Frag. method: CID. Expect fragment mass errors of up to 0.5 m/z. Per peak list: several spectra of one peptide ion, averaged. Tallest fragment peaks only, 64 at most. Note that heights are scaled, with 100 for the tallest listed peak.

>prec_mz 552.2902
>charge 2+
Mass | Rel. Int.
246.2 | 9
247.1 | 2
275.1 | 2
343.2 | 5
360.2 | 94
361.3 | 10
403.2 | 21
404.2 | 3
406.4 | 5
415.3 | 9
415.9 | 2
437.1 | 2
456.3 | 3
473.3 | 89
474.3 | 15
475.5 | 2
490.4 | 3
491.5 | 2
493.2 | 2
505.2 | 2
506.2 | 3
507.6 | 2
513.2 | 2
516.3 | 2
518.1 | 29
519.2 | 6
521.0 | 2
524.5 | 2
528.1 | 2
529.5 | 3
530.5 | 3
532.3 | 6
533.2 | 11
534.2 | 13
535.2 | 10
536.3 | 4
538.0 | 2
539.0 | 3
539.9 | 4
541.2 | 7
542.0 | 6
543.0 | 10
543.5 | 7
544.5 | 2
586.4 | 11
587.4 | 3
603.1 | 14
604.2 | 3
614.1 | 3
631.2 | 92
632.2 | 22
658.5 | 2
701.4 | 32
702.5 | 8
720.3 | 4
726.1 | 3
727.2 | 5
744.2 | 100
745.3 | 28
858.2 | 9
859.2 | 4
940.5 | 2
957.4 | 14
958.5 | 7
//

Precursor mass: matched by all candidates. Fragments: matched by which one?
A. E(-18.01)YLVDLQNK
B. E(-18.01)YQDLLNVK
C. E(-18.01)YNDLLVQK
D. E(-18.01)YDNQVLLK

Answer: B
Matched b and y ions by option: 3 for A, 13 for B, 3 for C and 4 for D.

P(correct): 0.99
Ion assignments:
246.2 y2
247.1 a2
275.1 b2
343.2 y3-NH3
360.2 y3
361.3 y3+i
403.2 b3
404.2 b3+i
415.3 y7^2
456.3 y4-NH3
473.3 y4
474.3 y4+i
518.1 b4
519.2 b4+i
586.4 y5
587.4 y5+i
631.2 b5
632.2 b5+i
701.4 y6
702.5 y6+i
744.2 b6
745.3 b6+i
940.5 b8-NH3
957.4 b8
958.5 b8+i